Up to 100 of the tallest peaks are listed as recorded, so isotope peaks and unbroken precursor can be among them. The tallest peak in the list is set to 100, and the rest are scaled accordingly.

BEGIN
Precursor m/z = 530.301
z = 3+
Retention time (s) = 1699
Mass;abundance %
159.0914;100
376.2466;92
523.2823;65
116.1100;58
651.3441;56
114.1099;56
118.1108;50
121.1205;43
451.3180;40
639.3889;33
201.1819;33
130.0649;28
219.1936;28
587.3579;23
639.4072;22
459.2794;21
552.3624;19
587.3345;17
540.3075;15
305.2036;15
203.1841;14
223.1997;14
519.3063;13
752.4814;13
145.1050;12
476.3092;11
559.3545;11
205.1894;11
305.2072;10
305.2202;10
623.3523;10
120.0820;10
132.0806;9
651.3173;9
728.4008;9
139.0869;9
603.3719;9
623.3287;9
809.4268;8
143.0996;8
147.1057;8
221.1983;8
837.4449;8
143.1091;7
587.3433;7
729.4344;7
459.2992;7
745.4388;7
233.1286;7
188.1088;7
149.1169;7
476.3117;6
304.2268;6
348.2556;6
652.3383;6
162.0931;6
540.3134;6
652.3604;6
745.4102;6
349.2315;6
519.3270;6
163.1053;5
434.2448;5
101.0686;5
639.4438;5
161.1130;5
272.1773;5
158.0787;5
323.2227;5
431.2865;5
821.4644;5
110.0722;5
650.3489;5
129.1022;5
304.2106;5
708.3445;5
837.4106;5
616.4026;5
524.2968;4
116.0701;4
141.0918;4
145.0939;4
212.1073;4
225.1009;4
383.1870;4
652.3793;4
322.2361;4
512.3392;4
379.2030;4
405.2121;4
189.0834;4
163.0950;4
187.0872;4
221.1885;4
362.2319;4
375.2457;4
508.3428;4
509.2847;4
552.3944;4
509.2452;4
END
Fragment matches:
y1 +K[iTRAQ8plex]	451.3180
y2 +T	552.3624
y3 +S	639.3889
y4 +I	752.4814
b1 +[iTRAQ8plex]-A	376.2466
b2 +M[Oxidation]	523.2823
b3 +Q	651.3441
b4 +W	837.4106
b3-CH4SO	587.3433
a1	348.2556
a3	623.3523
a4	809.4268
p-H2O^3+	524.2968
imm W	159.0914
reporter ion	114.1099
reporter ion	116.1100
reporter ion	118.1108
reporter ion	121.1205
Possible peptides:
#1 [iTRAQ8plex]-AM[Oxidation]QWISTK[iTRAQ8plex] | confident
Modifications: an iTRAQ 8-plex tag on the N-terminus, oxidation on M2 and an iTRAQ 8-plex tag on K8
Molecular formula: C57[13C]14H117N17[15N]2O19S
Backbone bonds with an ion: 7 of 7
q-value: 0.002
Protein match: ATP-dependent 6-phosphofructokinase (PFKP, A0ABI7YTJ9)
Taxon: Felis catus
Stretches of unproven order: none

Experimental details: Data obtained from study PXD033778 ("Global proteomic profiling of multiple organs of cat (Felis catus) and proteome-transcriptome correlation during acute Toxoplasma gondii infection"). Sample origin: Felis catus. Sample details: time: 7 days post-infection. The peptides result from digestion with trypsin. Instrument for these spectra: TripleTOF 5600.